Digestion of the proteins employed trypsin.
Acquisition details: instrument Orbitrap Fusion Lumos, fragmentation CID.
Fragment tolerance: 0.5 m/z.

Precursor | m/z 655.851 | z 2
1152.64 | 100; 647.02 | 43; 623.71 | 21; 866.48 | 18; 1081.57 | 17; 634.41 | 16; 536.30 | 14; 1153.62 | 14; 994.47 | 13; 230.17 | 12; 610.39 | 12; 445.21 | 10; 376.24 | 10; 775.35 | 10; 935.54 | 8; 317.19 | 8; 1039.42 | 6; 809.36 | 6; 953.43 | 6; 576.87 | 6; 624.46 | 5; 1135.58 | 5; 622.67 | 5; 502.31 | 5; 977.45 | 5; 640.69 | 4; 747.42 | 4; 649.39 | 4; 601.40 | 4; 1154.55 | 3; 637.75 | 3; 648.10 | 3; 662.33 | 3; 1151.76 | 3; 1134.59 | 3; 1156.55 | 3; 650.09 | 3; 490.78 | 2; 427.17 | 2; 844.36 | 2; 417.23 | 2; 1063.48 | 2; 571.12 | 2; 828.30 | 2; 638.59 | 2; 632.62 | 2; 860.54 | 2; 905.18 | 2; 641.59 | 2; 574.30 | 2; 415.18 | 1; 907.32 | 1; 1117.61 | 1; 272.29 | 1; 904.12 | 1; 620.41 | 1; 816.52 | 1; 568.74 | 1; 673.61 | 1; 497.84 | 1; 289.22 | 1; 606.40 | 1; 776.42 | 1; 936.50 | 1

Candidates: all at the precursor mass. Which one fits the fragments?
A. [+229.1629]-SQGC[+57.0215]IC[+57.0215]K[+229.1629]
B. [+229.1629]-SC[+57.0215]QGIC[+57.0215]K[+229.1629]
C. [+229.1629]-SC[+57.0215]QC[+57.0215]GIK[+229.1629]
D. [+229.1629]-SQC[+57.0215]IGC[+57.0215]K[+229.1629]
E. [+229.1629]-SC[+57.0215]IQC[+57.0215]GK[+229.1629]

Final answer: A, [+229.1629]-SQGC[+57.0215]IC[+57.0215]K[+229.1629]. Matched b and y ion counts: 13 for A, 9 for B, 5 for C, 9 for D and 5 for E.

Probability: 99%
Fragment annotation: 647.02 precursor-H2O^2, 866.48 y5, 536.30 y2, 994.47 y6, 445.21 b2, 376.24 y1, 775.35 b5, 935.54 b6, 317.19 b1, 809.36 y4, 502.31 b3, 977.45 y6-NH3, 747.42 a5, 649.39 y3, 662.33 b4, 427.17 b2-H2O, 417.23 a2, 289.22 a1, 776.42 b5 13C, 936.50 b6 13C